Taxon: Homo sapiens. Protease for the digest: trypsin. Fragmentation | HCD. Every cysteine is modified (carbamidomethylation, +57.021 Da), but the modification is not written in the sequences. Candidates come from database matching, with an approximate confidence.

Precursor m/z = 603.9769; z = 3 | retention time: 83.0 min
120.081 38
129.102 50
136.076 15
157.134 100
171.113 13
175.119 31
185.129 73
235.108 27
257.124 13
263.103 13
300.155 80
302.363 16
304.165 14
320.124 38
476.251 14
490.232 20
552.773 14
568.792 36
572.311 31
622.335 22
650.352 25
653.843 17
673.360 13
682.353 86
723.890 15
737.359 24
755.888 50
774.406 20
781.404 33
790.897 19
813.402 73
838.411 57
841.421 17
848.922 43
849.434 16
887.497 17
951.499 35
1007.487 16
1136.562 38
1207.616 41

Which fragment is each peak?
imm(F) 120.081 | a2 157.134 | int. VA 171.113 | y1 175.119 | b2 185.129 | int. DF-CO 235.108 | int. AGQ 257.124 | int. DF 263.103 | b3 300.155 | int. FGV 304.165 | int. DFG 320.124 | y8++ 476.251 | y10++ 568.792 | y5 622.335 | y13-CH4SO++ 650.352 | y12++ 653.843 | y6-CH4SO 673.360 | y13++ 682.353 | y14-CH4SO++ 723.890 | y6 737.359 | y14++ 755.888 | y7-CH4SO 774.406 | y15-CH4SO++ 781.404 | y15++ 813.402 | y7 838.411 | b9-H2O 841.421 | y16++ 848.922 | y8-CH4SO 887.497 | y8 951.499 | y10 1136.562 | y11 1207.616

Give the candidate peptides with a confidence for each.
1. LADFGVAGQLTDTM(ox)AKR, very high

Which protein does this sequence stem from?
Serine/threonine-protein kinase 3 (STK3, Q13188), residues 162 to 178 (other genes whose proteins hold it: 1).

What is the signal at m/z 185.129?
What appears at m/z 185.129 is b2, namely the first 2 residues (LA), charge 1+.